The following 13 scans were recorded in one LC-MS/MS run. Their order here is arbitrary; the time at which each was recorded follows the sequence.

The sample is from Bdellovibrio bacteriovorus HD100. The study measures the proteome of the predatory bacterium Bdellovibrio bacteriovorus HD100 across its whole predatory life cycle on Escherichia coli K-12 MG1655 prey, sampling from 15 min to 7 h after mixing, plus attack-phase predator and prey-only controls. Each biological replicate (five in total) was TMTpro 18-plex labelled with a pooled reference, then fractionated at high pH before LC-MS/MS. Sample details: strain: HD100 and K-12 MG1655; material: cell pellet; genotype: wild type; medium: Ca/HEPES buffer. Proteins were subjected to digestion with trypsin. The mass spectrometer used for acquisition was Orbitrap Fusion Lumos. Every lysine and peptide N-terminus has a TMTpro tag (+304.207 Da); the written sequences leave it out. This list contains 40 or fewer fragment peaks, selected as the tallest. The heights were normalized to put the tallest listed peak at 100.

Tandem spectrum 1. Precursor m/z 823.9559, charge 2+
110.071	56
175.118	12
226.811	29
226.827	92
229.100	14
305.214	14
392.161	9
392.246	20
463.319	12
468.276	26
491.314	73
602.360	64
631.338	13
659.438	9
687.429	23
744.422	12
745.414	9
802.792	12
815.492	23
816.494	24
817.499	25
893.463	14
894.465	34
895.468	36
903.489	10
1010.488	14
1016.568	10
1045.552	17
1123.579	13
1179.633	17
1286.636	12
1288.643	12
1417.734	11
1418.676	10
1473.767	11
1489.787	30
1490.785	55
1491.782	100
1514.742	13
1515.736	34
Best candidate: YYISVDTLNVR - very strong
Interpreted peaks: 175.118 y1; 602.360 y5; 903.489 y8; 1016.568 y9; 1179.633 y10; 468.276 b1; 631.338 b2; 744.422 b3; 1045.552 b6; 305.214 tag ion
RT: 74.4 min

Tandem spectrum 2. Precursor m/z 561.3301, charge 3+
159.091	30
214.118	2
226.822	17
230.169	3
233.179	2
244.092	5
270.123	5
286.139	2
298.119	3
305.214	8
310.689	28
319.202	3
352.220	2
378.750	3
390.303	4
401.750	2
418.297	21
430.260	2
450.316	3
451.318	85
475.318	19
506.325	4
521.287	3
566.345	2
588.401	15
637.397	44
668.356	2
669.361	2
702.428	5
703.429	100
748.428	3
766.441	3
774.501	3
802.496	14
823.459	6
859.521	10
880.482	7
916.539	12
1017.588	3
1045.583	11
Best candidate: IGLDVGGEWK - very strong
Interpreted peaks: 451.318 y1; 637.397 y2; 319.202 y2²⁺; 766.441 y3; 823.459 y4; 880.482 y5; 418.297 b1; 475.318 b2; 588.401 b3; 703.429 b4; 802.496 b5; 859.521 b6; 916.539 b7; 1045.583 b8; 310.689 y2-NH3²⁺; 748.428 y3-H2O; 390.303 a1; 774.501 a5; 1017.588 a8; 214.118 int(VGG); 244.092 int(GGE); 286.139 int(GLD); 159.091 immonium W; 305.214 tag ion
RT: 78.5 min

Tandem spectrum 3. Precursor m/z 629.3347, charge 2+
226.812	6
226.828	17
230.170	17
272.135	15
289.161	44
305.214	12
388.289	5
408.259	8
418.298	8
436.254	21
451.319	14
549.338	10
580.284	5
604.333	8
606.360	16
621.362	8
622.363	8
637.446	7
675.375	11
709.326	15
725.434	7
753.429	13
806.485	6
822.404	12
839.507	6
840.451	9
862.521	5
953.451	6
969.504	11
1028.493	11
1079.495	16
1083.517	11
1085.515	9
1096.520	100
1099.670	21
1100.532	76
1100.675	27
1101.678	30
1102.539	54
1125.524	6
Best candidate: MLGFSENR - very strong
Interpreted peaks: 289.161 y2; 709.326 y6; 822.404 y7; 436.254 b1; 549.338 b2; 606.360 b3; 753.429 b4; 969.504 b6; 272.135 y2-NH3; 408.259 a1; 725.434 a4; 305.214 tag ion
RT: 60.9 min

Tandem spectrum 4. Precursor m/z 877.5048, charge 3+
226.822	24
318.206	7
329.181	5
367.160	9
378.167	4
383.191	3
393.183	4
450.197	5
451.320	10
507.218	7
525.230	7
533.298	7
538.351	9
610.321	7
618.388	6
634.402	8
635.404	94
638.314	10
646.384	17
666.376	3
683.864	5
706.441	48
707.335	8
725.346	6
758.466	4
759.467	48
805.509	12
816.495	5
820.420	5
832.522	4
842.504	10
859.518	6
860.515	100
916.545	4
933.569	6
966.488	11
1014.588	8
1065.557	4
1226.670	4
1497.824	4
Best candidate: NNLLTPGPDTGISLQVAPSK - very strong
Interpreted peaks: 451.320 y1; 538.351 y2; 635.404 y3; 318.206 y3²⁺; 706.441 y4; 805.509 y5; 933.569 y6; 533.298 b2; 646.384 b3; 759.467 b4; 860.515 b5; 1014.588 b7; 1226.670 b9; 1497.824 b12; 916.545 y6-NH3; 842.504 b5-H2O; 618.388 a3; 832.522 a5; 329.181 int(SLQ); 367.160 int(PGPD); 525.230 int(PGPDTG)
RT: 78.1 min

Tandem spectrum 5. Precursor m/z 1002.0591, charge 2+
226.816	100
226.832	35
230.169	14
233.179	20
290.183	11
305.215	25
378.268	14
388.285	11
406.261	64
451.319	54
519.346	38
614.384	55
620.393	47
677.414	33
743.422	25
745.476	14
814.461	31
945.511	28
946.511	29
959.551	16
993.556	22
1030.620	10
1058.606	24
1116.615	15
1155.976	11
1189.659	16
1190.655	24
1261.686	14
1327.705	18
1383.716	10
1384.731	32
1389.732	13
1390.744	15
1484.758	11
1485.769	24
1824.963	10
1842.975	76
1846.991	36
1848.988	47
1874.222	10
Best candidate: TITGPNGLMAEYK - very strong
Interpreted peaks: 451.319 y1; 614.384 y2; 743.422 y3; 814.461 y4; 945.511 y5; 1383.716 y10; 1484.758 y11; 406.261 b1; 519.346 b2; 620.393 b3; 677.414 b4; 1058.606 b8; 1189.659 b9; 1389.732 b11; 378.268 a1; 1030.620 a8; 993.556 precursor-NH3²⁺; 305.215 tag ion; 946.511 y5 isotope; 1190.655 b9 isotope; 1390.744 b11 isotope
RT: 71.9 min

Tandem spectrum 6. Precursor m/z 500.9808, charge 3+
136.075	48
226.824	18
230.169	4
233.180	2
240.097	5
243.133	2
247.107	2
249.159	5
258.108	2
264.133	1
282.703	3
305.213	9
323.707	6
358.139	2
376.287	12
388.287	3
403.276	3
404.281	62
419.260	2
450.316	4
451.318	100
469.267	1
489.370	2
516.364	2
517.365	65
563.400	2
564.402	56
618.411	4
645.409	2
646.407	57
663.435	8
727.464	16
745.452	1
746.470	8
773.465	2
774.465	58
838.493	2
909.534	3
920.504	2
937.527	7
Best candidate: VIEQYLK - very strong
Interpreted peaks: 451.318 y1; 564.402 y2; 282.703 y2²⁺; 727.464 y3; 404.281 b1; 517.365 b2; 646.407 b3; 774.465 b4; 937.527 b5; 838.493 y4-NH3; 920.504 b5-NH3; 376.287 a1; 489.370 a2; 618.411 a3; 746.470 a4; 909.534 a5; 240.097 int(EQ-H2O); 243.133 int(IE); 258.108 int(EQ); 136.075 immonium Y; 305.213 tag ion
RT: 73.5 min

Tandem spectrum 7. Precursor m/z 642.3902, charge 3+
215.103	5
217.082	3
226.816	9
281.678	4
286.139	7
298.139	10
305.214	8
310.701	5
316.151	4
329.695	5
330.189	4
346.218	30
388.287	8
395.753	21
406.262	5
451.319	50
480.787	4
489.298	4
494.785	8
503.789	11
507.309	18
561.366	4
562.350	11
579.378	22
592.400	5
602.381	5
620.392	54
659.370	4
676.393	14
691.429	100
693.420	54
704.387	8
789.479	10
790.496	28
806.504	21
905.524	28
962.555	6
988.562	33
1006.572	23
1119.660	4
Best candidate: TTIAVDTIINQK - very strong
Interpreted peaks: 451.319 y1; 579.378 y2; 693.420 y3; 806.504 y4; 406.262 b1; 507.309 b2; 620.392 b3; 691.429 b4; 790.496 b5; 905.524 b6; 1006.572 b7; 1119.660 b8; 561.366 y2-H2O; 562.350 y2-NH3; 281.678 y2-NH3²⁺; 676.393 y3-NH3; 789.479 y4-NH3; 489.298 b2-H2O; 602.381 b3-H2O; 988.562 b7-H2O; 592.400 a3; 215.103 int(VD); 217.082 int(DT); 286.139 int(AVD); 298.139 int(VDT-H2O); 316.151 int(VDT); 305.214 tag ion
RT: 74.1 min

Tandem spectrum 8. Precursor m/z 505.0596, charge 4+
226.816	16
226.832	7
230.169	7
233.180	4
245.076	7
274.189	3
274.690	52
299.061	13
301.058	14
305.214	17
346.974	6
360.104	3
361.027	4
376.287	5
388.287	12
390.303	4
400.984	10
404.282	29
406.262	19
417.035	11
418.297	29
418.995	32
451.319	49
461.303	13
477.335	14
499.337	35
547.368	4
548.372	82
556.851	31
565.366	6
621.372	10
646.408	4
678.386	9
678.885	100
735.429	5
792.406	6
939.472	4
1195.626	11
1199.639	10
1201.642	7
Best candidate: LFKDEDLPK - very strong
Interpreted peaks: 451.319 y1; 548.372 y2; 274.690 y2²⁺; 418.297 b1; 565.366 b2; 499.337 b3²⁺; 556.851 b4²⁺; 621.372 b5²⁺; 678.885 b6²⁺; 735.429 b7²⁺; 390.303 a1; 245.076 int(DE); 360.104 int(DED); 792.406 int(KDED); 305.214 tag ion
RT: 69.3 min

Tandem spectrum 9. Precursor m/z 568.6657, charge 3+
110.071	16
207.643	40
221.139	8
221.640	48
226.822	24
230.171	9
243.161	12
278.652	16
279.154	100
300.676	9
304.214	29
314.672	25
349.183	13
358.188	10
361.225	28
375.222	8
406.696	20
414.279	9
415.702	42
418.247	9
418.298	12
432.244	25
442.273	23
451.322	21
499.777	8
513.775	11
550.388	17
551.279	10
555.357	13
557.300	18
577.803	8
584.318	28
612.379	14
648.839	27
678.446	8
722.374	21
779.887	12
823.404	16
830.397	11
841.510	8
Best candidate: LHGHNYQVK - very strong
Interpreted peaks: 451.322 y1; 550.388 y2; 678.446 y3; 841.510 y4; 418.298 b1; 555.357 b2; 612.379 b3; 375.222 b4²⁺; 432.244 b5²⁺; 513.775 b6²⁺; 577.803 b7²⁺; 110.071 immonium H
RT: 37.8 min

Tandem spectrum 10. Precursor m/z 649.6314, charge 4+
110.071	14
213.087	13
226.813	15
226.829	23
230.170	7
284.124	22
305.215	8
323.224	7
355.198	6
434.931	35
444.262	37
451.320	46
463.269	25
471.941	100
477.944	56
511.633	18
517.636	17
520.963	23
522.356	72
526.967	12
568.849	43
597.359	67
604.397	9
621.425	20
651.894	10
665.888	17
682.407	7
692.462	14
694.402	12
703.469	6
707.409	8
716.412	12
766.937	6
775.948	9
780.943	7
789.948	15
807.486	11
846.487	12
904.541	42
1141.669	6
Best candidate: GNKLDGHTFIPDAVAK - very strong
Interpreted peaks: 451.320 y1; 522.356 y2; 621.425 y3; 692.462 y4; 807.486 y5; 904.541 y6; 707.409 y14³⁺; 568.849 b5²⁺; 597.359 b6²⁺; 665.888 b7²⁺; 444.262 b7³⁺; 716.412 b8²⁺; 477.944 b8³⁺; 789.948 b9²⁺; 526.967 b9³⁺; 846.487 b10²⁺; 604.397 y3-NH3; 780.943 b9-H2O²⁺; 213.087 int(PD); 284.124 int(PDA); 110.071 immonium H; 305.215 tag ion
RT: 64.8 min

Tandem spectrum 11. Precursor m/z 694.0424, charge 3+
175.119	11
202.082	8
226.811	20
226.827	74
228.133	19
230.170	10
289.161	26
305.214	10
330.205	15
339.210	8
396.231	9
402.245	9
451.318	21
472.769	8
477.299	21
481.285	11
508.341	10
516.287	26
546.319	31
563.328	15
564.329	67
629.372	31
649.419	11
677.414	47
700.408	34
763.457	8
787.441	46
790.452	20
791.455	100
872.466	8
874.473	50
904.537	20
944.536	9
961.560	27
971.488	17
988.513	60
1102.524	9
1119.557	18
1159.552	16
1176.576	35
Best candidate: TASINLGMNSSALNIGGR - very strong
Interpreted peaks: 175.119 y1; 289.161 y3; 402.245 y4; 516.287 y5; 629.372 y6; 700.408 y7; 787.441 y8; 874.473 y9; 988.513 y10; 1119.557 y11; 1176.576 y12; 477.299 b2; 564.329 b3; 677.414 b4; 791.455 b5; 904.537 b6; 961.560 b7; 971.488 y10-NH3; 1102.524 y11-NH3; 1159.552 y12-NH3; 546.319 b3-H2O; 944.536 b7-NH3; 649.419 a4; 763.457 a5; 202.082 int(NS); 228.133 int(IN); 305.214 tag ion
RT: 72.8 min

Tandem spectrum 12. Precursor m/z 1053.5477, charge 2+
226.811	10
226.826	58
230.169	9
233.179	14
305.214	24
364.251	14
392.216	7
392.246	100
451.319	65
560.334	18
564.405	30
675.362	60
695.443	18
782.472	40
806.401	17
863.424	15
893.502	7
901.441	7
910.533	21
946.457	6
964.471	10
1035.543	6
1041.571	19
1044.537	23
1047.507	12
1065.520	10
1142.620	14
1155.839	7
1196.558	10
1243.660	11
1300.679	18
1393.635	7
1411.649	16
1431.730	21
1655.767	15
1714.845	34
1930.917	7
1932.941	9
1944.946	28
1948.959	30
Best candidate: SPADMGTTMQSMLK - very strong
Interpreted peaks: 451.319 y1; 564.405 y2; 695.443 y3; 782.472 y4; 910.533 y5; 1041.571 y6; 1142.620 y7; 1243.660 y8; 1300.679 y9; 1431.730 y10; 1714.845 y13; 392.246 b1; 560.334 b3; 675.362 b4; 806.401 b5; 863.424 b6; 964.471 b7; 1065.520 b8; 1196.558 b9; 1411.649 b11; 1655.767 b13; 893.502 y5-NH3; 946.457 b7-H2O; 1047.507 b8-H2O; 1393.635 b11-H2O; 364.251 a1; 1044.537 precursor-H2O²⁺; 305.214 tag ion
RT: 75.8 min

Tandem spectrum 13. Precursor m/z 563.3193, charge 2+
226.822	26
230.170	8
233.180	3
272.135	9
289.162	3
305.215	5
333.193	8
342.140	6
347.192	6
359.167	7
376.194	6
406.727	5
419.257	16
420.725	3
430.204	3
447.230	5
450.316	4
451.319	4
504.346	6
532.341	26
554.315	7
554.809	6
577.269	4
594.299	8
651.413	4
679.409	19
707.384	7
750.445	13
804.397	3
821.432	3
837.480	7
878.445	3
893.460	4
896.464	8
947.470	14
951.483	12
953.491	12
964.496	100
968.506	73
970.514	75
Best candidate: NIFASNR - very strong
Interpreted peaks: 289.162 y2; 376.194 y3; 447.230 y4; 594.299 y5; 707.384 y6; 419.257 b1; 532.341 b2; 679.409 b3; 750.445 b4; 837.480 b5; 272.135 y2-NH3; 359.167 y3-NH3; 430.204 y4-NH3; 577.269 y5-NH3; 504.346 a2; 651.413 a3; 554.315 precursor-H2O²⁺; 554.809 precursor-NH3²⁺; 305.215 tag ion
RT: 51.3 min